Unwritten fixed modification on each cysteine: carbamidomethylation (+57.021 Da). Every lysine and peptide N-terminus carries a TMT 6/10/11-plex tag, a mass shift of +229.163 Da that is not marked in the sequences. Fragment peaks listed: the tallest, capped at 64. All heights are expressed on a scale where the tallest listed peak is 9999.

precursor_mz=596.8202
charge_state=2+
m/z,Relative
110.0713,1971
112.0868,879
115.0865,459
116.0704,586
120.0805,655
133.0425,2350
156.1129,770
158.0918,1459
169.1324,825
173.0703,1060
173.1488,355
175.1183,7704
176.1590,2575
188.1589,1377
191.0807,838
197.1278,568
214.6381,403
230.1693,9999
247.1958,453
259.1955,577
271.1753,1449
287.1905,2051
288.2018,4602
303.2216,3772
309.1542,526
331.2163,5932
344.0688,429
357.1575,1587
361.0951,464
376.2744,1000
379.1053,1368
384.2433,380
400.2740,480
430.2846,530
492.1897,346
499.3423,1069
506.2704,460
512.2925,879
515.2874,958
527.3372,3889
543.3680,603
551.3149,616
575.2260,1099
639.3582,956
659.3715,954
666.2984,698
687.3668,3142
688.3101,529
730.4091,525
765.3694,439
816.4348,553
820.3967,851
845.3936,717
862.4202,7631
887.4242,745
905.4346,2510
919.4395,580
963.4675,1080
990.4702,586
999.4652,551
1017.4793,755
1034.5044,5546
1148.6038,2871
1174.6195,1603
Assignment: TPVCW[+31.9898]LR, 90%
Modifications: dioxidation on W5 | Molecular formula: C50[13C]4H86N13[15N]O14S | Calculated mass: 1191.6273 Da | Error: -1.2 ppm | Share of listed intensity explained: 65% | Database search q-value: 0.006
Peak assignments: 112.0868 -> imm(R-NH3), 133.0425 -> imm(C(cam)), 158.0918 -> y1-NH3, 169.1324 -> int(PV-CO), 175.1183 -> y1, 197.1278 -> int(PV), 230.1693 -> cleaved tag, 271.1753 -> y2-NH3, 288.2018 -> y2, 303.2216 -> a1, 331.2163 -> b1, 357.1575 -> int(PVC), 379.1053 -> int(CW[+31.9898]), 400.2740 -> a2, 492.1897 -> int(CW[+31.9898]L), 499.3423 -> a3, 506.2704 -> y3, 527.3372 -> b3, 575.2260 -> int(PVCW[+31.9898]), 659.3715 -> a4, 666.2984 -> y4, 687.3668 -> b4, 688.3101 -> int(PVCW[+31.9898]L), 765.3694 -> y5, 845.3936 -> y6-NH3, 862.4202 -> y6, 887.4242 -> b5-H2O, 905.4346 -> b5

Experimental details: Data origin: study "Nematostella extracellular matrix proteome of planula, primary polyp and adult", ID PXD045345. Organism: Nematostella vectensis. Recorded for this sample: material: decellularized mesoglea (extracellular matrix). Peptides were generated by digestion with trypsin. Mass spectrometer used: Q Exactive.